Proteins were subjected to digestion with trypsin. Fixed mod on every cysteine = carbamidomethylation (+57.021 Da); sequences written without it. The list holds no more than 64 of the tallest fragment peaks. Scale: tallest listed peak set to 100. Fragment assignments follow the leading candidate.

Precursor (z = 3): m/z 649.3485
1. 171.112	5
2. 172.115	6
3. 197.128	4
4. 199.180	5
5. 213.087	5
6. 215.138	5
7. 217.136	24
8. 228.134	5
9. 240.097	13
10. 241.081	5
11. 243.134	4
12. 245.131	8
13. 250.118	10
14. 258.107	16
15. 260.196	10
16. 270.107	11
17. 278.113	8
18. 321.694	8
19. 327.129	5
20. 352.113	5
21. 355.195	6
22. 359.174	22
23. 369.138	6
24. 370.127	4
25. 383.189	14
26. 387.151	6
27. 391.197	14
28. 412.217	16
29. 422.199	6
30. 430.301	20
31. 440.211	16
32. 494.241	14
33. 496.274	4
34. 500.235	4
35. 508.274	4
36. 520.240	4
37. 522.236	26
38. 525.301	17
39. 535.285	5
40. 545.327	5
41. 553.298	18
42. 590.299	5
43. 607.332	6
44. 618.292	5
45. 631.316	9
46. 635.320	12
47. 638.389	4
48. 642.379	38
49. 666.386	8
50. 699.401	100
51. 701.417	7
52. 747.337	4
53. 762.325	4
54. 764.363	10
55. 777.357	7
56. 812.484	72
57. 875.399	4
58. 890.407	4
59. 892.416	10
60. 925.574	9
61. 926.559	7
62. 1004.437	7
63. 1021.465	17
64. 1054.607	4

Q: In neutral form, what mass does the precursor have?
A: Multiplying (m/z − 1.00728) by 3 gives a neutral mass of 1945.024 Da.

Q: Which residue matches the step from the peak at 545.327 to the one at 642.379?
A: Peak-to-peak difference 97.052; matches proline (P), residue mass 97.053.

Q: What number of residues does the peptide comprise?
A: Peptide length = 17 residues.

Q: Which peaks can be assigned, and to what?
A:
y(2)	260.20
y(4)	430.30
y(5)	545.33
y(6)	642.38
y(6)^2	321.69
y(7)	699.40
y(8)	812.48
y(9)	925.57
y(10)	1054.61
b(2)	245.13
b(3)	359.17
b(4)	522.24
b(5)	635.32
b(6)	764.36
b(7)	892.42
b(8)	1021.47
b(5)-NH3	618.29
b(6)-NH3	747.34
b(7)-NH3	875.40
b(8)-NH3	1004.44
a(2)	217.14
a(4)	494.24
IG internal	171.11
PD internal	213.09
IE-CO internal	215.14
LN internal	228.13
EQ-H2O internal	240.10
IE internal	243.13
NY-CO internal	250.12
EQ internal	258.11
GPD internal	270.11
NY internal	278.11
GPDG internal	327.13
EQE-H2O internal	369.14
IGPD internal	383.19
EQE internal	387.15
LNY internal	391.20
PDGLI internal	496.27
IEQE internal	500.24
NYIE internal	520.24

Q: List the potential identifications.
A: MLNYIEQEIIGPDGLIK
P(correct): 99%

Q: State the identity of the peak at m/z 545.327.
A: m/z 545.327, ion y(5), the last 5 residues (DGLIK), charge 1+.

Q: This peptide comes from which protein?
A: Rhophilin associated tail protein 1 (ROPN1, M3XZ13, Mustela putorius), residues 183 to 199.

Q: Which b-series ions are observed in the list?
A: b2, b3, b4, b5, b6, b7 and b8.

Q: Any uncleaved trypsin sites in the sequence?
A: Count: 0.